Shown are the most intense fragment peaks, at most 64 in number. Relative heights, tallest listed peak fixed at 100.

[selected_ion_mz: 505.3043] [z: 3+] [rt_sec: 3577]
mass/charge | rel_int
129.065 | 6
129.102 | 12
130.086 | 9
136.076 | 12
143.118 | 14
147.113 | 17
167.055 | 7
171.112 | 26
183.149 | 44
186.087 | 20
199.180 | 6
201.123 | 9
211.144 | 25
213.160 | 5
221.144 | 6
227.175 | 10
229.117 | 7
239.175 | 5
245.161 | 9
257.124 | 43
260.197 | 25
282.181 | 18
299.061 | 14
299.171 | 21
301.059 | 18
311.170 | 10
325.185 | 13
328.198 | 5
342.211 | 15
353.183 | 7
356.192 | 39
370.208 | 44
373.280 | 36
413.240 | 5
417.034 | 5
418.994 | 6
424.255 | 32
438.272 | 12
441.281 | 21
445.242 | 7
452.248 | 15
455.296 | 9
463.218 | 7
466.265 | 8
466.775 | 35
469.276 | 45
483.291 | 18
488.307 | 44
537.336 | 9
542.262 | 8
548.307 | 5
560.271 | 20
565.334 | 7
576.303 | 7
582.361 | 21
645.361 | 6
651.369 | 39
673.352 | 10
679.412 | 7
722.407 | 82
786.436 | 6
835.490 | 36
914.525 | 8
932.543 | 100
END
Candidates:
1. VAGQLLPLAYN(deam)LLK - high, 99%
Mods: deamidation on N11
Theoretical neutral mass: 1512.8916 Da
Matched intensity: 79%
Order taken from the database: V1-A2, G3-Q4
Identified fragments: y(8) 932.543 | y(6) 722.407 | b(5) 469.276 | y(4) 488.307 | internal LP-CO 183.149 | internal AGQL 370.208 | internal AGQ 257.124 | y(5) 651.369 | b(4) 356.192 | y(3) 373.280 | y(7) 835.490 | y(8)++ 466.775 | b(2) 171.112 | internal LP 211.144 | y(2) 260.197 | internal GQL 299.171 | a(5) 441.281 | b(6) 582.361 | internal GQ 186.087 | internal PLAYN(deam) 560.271 | internal PLA 282.181 | y(1) 147.113 | b(5)-NH3 452.248 | a(2) 143.118 | y(1)-H2O 129.102 | Imm-Y 136.076 | internal PLAYN(deam)L 673.352 | internal LL 227.175 | internal N(deam)L-CO 201.123 | y(1)-NH3 130.086 | internal N(deam)L 229.117 | b(6)-NH3 565.334 | internal LAYN(deam) 463.218 | b(7) 679.412 | internal PLAY 445.242 | internal LL-CO 199.180 | internal AG 129.065 | a(4) 328.198

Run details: Sample origin: Homo sapiens. Cleaved with trypsin. Fragmentation by HCD.